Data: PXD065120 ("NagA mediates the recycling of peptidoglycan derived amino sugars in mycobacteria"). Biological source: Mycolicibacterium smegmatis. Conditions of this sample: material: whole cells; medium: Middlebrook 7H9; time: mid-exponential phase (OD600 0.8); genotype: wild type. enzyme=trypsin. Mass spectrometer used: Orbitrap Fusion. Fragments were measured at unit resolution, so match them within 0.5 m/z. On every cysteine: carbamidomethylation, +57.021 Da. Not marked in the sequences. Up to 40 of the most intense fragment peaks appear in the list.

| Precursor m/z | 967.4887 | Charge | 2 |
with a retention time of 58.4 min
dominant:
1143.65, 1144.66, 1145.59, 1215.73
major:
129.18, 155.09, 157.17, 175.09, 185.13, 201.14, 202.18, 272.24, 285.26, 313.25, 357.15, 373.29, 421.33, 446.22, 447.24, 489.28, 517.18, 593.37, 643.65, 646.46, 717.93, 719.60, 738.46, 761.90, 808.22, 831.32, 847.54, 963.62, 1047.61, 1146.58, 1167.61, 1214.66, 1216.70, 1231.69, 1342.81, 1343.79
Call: AIAGVSGFGFGGANAHVVM[Oxidation]R [90%]
PTMs: oxidation on M19
Formula: C85H132N26O24S
Mass error: -0.0 ppm
Residues whose order the peaks leave open: A1-I2, A3-G4, S6-F8, G9-V17, V18-M19
Interpreted peaks:
a(2): 157.17
y(1): 175.09
b(2): 185.13
a(4): 285.26
b(4): 313.25
y(3): 421.33
y(15)++: 761.90
y(12): 1231.69